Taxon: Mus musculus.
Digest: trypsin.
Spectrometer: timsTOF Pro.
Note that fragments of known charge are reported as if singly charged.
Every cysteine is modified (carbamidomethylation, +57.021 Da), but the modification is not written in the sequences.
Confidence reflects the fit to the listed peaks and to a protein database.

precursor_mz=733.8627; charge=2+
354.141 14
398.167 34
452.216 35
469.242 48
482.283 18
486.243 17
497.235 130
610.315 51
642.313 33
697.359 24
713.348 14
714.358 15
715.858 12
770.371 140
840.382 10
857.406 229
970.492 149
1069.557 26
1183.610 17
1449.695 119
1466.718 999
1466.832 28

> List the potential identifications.
(pyro)-QTANVLSGACGLHR
Match confidence: 99%

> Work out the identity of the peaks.
y4 482.283; y5 642.313; y6 713.348; y7 770.371; y8 857.406; y9 970.492; y10 1069.557; y11 1183.610; b4 398.167; b5 497.235; b6 610.315; b7 697.359; y8-NH3 840.382; a5 469.242; prec 1466.718

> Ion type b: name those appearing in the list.
b4, b5, b6 and b7.